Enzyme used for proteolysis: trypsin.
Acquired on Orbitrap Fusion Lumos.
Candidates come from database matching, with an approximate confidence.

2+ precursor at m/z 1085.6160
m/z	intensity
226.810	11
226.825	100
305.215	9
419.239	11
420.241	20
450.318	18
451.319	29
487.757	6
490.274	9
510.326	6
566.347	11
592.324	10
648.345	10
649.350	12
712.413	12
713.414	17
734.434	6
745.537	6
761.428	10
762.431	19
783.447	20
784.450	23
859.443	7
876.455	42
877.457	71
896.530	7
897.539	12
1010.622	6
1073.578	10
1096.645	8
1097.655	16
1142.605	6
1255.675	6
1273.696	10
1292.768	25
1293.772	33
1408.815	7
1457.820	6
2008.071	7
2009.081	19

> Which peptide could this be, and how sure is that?
(+304.21)-DATGIDPVSLIAFDK(+304.21)
Posterior probability: 99%

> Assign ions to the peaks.
- whole tag, 305.215
- b1, 420.241
- y1, 451.319
- int(PVSLI), 510.326
- y2, 566.347
- b3, 592.324
- b4, 649.350
- y3, 713.414
- a5, 734.434
- b5, 762.431
- y4, 784.450
- b6-H2O, 859.443
- b6, 877.457
- y5, 897.539
- y6, 1010.622
- b8, 1073.578
- y7, 1097.655
- b9-H2O, 1142.605
- b10-H2O, 1255.675
- b10, 1273.696
- y9, 1293.772
- y10, 1408.815
- b12, 1457.820